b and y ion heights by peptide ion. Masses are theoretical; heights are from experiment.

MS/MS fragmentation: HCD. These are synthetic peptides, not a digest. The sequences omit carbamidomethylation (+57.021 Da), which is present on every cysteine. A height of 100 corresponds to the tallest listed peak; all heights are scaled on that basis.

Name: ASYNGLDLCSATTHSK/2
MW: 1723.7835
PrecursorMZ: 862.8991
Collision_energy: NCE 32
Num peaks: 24
147.113 7 y1
159.076 5 b2
234.145 25 y2
322.140 6 b3
371.204 32 y3
436.183 8 b4
472.251 22 y4
493.204 10 b5
573.299 22 y5
644.336 16 y6
645.311 10 y12 2+
702.333 16 y13 2+
721.315 6 b7
731.368 38 y7
783.865 13 y14 2+
827.380 3 y15 2+
834.399 4 b8
891.399 67 y8
1004.483 50 y9
1119.510 100 y10
1232.594 24 y11
1289.615 46 y12
1403.658 18 y13
1566.722 3 y14

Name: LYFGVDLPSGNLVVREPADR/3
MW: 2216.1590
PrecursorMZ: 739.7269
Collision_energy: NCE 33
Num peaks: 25
175.119 23 y1
277.155 34 b2
290.146 1 y2
294.143 1 y5 2+
421.728 1 y7 2+
424.223 3 b3
458.236 13 y4
471.262 1 y8 2+
481.245 4 b4
527.804 1 y9 2+
584.825 1 y10 2+
587.278 2 y5
613.336 3 y11 2+
656.852 4 y12 2+
695.340 1 b6
705.378 100 y13 2+
743.379 1 y6
761.920 54 y14 2+
819.434 50 y15 2+
868.968 10 y16 2+
880.473 1 b16 2+
897.479 41 y17 2+
971.013 37 y18 2+
1052.545 3 y19 2+
1409.750 1 y13

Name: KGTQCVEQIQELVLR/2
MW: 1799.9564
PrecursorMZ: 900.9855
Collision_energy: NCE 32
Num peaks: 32
175.119 31 y1
186.124 10 b2
287.171 10 b3
288.203 21 y2
387.271 19 y3
415.230 9 b4
466.219 1 b8 2+
500.355 32 y4
575.261 8 b5
586.790 2 b10 2+
629.398 20 y5
651.311 12 b11 2+
674.329 17 b6
757.457 50 y6
757.903 2 y12 2+
803.372 16 b7
836.938 2 y14 2+
870.541 42 y7
931.430 12 b8
998.599 53 y8
1044.514 17 b9
1127.642 100 y9
1172.573 5 b10
1226.710 57 y10
1301.615 8 b11
1386.741 69 y11
1414.699 4 b12
1513.768 6 b13
1514.800 15 y12
1615.847 6 y13
1626.852 5 b14
1672.869 24 y14

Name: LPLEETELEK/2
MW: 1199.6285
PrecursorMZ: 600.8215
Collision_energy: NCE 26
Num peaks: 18
147.113 4 y1
211.144 12 b2
276.155 2 y2
324.228 3 b3
389.239 2 y3
453.271 3 b4
495.753 4 y8 2+
518.282 1 y4
544.280 100 y9 2+
582.313 2 b5
619.330 4 y5
748.372 8 y6
812.404 3 b7
877.415 17 y7
925.488 1 b8
990.499 25 y8
1054.530 2 b9
1087.552 10 y9

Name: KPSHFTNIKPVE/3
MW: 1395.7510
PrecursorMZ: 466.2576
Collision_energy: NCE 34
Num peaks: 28
148.060 52 y1
157.097 3 b3 2+
225.627 8 b4 2+
226.155 8 b2
247.129 18 y2
299.161 5 b5 2+
313.187 1 b3
344.182 100 y3
349.685 10 b6 2+
406.706 8 b7 2+
450.246 53 b4
463.248 9 b8 2+
472.277 28 y4
527.296 2 b9 2+
542.793 13 y9 2+
575.822 3 b10 2+
585.361 5 y5
586.309 7 y10 2+
597.314 5 b5
634.835 20 y11 2+
698.362 2 b6
699.404 9 y6
800.451 11 y7
812.405 7 b7
925.489 15 b8
947.520 5 y8
1053.584 1 b9
1171.611 1 y10

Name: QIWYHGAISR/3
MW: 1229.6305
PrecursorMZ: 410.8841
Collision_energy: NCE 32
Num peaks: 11
175.119 13 y1
242.150 4 b2
262.151 10 y2
320.680 60 y6 2+
375.235 13 y3
402.212 21 y7 2+
446.272 15 y4
495.251 9 y8 2+
503.294 100 y5
640.353 30 y6
803.416 11 y7

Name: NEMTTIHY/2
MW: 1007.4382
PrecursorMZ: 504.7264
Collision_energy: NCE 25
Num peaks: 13
182.081 42 y1
244.093 60 b2
317.663 1 y5 2+
319.140 42 y2
375.133 16 b3
383.184 2 y6 2+
432.224 11 y3
476.181 2 b4
533.272 23 y4
634.320 67 y5
690.313 1 b6
765.360 100 y6
894.403 7 y7

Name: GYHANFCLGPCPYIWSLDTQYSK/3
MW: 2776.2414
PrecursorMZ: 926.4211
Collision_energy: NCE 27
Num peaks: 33
147.113 10 y1
234.145 5 y2
358.151 4 b3
397.208 20 y3
429.188 9 b4
471.232 3 y8 2+
510.721 5 b9 2+
525.267 5 y4
543.231 7 b5
559.248 10 b10 2+
564.272 6 y9 2+
626.314 15 y5
639.263 11 b11 2+
687.790 4 b12 2+
690.299 15 b6
741.341 23 y6
750.872 15 y12 2+
769.321 17 b13 2+
825.863 11 b14 2+
850.330 13 b7
854.425 23 y7
879.414 12 y14 2+
941.457 60 y8
963.414 35 b8
1020.436 39 b9
1117.488 5 b10
1127.537 100 y9
1240.621 31 y10
1277.519 33 b11
1403.684 7 y11
1500.737 42 y12
1537.635 10 b13
1650.719 6 b14

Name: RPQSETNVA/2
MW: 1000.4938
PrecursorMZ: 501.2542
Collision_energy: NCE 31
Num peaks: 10
189.123 6 y2
254.161 7 b2
350.175 5 b6 2+
382.220 6 b3
407.196 3 b7 2+
456.730 6 b8 2+
598.294 14 b5
699.342 9 b6
813.385 100 b7
912.453 4 b8

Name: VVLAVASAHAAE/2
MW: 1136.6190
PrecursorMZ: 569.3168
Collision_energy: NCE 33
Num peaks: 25
148.060 7 y1
199.144 100 b2
219.098 2 y2
290.135 1 y3
312.228 37 b3
328.654 1 y7 2+
378.188 3 y8 2+
383.265 27 b4
413.706 1 y9 2+
424.753 1 b9 2+
427.194 28 y4
460.272 1 b10 2+
470.248 1 y10 2+
482.334 3 b5
498.231 7 y5
553.371 1 b6
585.263 16 y6
656.300 30 y7
755.368 24 y8
826.405 24 y9
848.499 1 b9
919.536 1 b10
939.489 25 y10
990.573 1 b11
1038.558 2 y11

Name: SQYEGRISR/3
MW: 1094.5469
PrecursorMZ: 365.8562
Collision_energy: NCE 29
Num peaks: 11
175.119 8 y1
216.098 10 b2
262.151 4 y2
266.172 1 y4 2+
294.682 36 y5 2+
359.204 18 y6 2+
375.235 6 y3
440.735 100 y7 2+
504.765 9 y8 2+
588.358 1 y5
717.400 1 y6

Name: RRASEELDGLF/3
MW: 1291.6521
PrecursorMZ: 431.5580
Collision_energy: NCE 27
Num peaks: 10
166.086 52 y1
279.170 1 y2
300.664 1 b5 2+
365.186 5 b6 2+
421.728 3 b7 2+
479.241 31 b8 2+
507.752 100 b9 2+
564.294 46 b10 2+
564.303 46 y5
1014.496 6 b9

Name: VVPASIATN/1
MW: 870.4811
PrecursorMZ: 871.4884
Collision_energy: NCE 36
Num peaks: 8
133.061 65 y1
199.144 54 b2
234.108 100 y2
296.197 24 b3
305.146 32 y3
367.234 18 b4
454.266 26 b5
673.352 28 y7